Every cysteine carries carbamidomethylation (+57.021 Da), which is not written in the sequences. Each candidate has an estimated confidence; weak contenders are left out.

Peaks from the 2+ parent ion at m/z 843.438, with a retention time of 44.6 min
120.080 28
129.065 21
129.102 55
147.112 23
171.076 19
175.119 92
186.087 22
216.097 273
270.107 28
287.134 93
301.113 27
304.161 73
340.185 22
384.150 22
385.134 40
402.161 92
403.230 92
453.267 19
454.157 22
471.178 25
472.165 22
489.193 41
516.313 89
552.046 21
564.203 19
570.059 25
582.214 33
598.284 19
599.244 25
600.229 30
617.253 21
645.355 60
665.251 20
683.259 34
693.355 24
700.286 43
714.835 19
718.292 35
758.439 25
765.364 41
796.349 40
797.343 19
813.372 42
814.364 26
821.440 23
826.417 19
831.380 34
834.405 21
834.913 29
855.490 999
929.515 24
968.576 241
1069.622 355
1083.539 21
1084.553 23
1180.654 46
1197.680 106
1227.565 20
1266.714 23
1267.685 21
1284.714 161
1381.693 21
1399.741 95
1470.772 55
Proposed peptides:
* TNADSQTLPLEIVER - confident
Intensity explained: 83% | Protein: Endothelial lipase (LIPG, Q9Y5X9) | Residues: 375-389 | Species: Homo sapiens | Neutral mass: 1684.861 Da | Residues whose order the peaks leave open: T1-N2
Annotated peaks:
y1 175.12
y2 304.16
y3 403.23
y4 516.31
y5 645.36
y6 758.44
y7 855.49
y8 968.58
y9 1069.62
y10 1197.68
y11 1284.71
y12 1399.74
y13 1470.77
b2 216.10
b3 287.13
b4 402.16
b5 489.19
b6 617.25
b7 718.29
b8 831.38
y10-NH3 1180.65
y11-NH3 1267.69
b3-NH3 270.11
b4-H2O 384.15
b4-NH3 385.13
b5-H2O 471.18
b5-NH3 472.17
b6-H2O 599.24
b6-NH3 600.23
b7-H2O 700.29
b8-H2O 813.37
int(NA) 186.09
int(NAD) 301.11
int(PLE) 340.19
int(LPLE) 453.27

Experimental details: Material from Homo sapiens was analysed. How were the ions fragmented? By HCD.